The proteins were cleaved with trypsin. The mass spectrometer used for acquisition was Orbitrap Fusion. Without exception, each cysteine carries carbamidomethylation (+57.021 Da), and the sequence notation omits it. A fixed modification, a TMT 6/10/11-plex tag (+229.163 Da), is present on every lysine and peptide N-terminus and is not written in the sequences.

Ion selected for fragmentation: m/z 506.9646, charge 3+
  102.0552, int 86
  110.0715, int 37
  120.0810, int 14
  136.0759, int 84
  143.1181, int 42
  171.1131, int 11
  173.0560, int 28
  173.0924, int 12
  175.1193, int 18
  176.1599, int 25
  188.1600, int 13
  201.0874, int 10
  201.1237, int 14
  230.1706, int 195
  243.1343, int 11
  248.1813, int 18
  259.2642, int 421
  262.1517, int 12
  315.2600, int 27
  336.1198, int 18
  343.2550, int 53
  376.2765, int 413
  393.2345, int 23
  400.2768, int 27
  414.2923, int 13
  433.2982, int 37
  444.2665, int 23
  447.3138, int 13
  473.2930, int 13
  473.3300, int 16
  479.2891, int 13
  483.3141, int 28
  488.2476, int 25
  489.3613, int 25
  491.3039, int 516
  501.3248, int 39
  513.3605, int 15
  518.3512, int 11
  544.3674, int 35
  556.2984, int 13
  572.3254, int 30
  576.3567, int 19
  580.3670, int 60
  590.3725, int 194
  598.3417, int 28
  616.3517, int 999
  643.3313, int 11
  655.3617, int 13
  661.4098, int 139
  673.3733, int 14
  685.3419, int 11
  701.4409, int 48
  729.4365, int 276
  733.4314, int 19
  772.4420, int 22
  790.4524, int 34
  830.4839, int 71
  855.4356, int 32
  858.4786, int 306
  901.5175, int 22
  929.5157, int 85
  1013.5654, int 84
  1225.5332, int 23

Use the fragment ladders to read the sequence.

At charge 3+, a precursor m/z of 506.9646 gives a neutral mass of 1517.872 Da.

y series, read from the C-terminus, starting from water plus a proton (19.018):
y1 376.2765: +357.2587 = K(+229.16)
y2 491.3039: +115.0274 = D
y3 590.3725: +99.0686 = V
y4 661.4098: +71.0373 = A
y5 790.4524: +129.0426 = E
Remaining mass between the last y ion and MH+: 728.43 = a gap of unknown composition

We read the b series from the N-terminus, starting from a proton (1.007):
b1 343.2550: +342.2477 = L/I with the terminal +229.16
b2 400.2768: +57.0218 = G
b3 501.3248: +101.0480 = T
b4 616.3517: +115.0269 = D
b5 729.4365: +113.0848 = L/I
b6 858.4786: +129.0421 = E
b7 929.5157: +71.0371 = A
Taking water and the last b ion from MH+ leaves 571.35 = a gap of unknown composition

The spectrum is assigned to IGTDIEAVDK, calculated mass 1517.871 Da. These steps cannot tell L from I.

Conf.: almost certain, 99%
Matched peaks:
ion	m/z
b4	616.3517
y2	491.3039
y1	376.2765
b6	858.4786
b5	729.4365
whole tag	230.1706
y3	590.3725
y4	661.4098
imm(E)	102.0552
b7	929.5157
a6	830.4839
b1	343.2550
a5	701.4409
internal AV-28	143.1181
b3	501.3248
y5	790.4524
b3-18	483.3141
b4-18	598.3417
b2	400.2768
a1	315.2600
a7	901.5175
y5-18	772.4420
a3	473.3300
y2-18	473.2930
internal EA-28	173.0924
internal AV	171.1131
internal IE	243.1343
internal EA	201.0874